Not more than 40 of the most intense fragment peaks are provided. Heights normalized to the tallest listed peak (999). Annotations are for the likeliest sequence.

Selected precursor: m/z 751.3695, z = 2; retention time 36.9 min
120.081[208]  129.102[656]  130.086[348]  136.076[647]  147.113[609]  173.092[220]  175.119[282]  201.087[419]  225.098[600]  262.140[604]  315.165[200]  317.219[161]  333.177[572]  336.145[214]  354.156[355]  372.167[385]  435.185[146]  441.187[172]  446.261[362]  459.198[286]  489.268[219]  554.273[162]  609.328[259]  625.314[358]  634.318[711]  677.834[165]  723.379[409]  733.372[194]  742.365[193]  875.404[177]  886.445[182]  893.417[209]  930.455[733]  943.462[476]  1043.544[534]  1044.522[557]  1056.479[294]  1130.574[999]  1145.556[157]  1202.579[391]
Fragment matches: 147.113 = y1 +K, 262.140 = y2 +D, 333.177 = y3 +A, 446.261 = y4 +L, 609.328 = y5 +Y, 930.455 = y8 +GTY, 1043.544 = y9 +L, 1130.574 = y10 +S, 634.318 = y11++ +H, 677.834 = y12++ +S, 372.167 = b3 +FSH, 459.198 = b4 +S, 893.417 = b8, 1056.479 = b9 +Y, 129.102 = y1-H2O, 130.086 = y1-NH3, 315.165 = y3-H2O, 625.314 = y11-H2O++, 354.156 = b3-H2O, 441.187 = b4-H2O, 554.273 = b5-H2O, 875.404 = b8-H2O, 742.365 = precursor-H2O++, 225.098 = int. SH, 120.081 = F immonium, 136.076 = Y immonium
Sequence: FSHSLGTYYLADK [near certain]
Modifications: none | Precursor error: -0.3 ppm | Precursor neutral mass: 1500.724 Da | Order not shown by the fragments: G6-Y8

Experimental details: Digestion: trypsin. Acquisition: HCD on Orbitrap Exploris 480.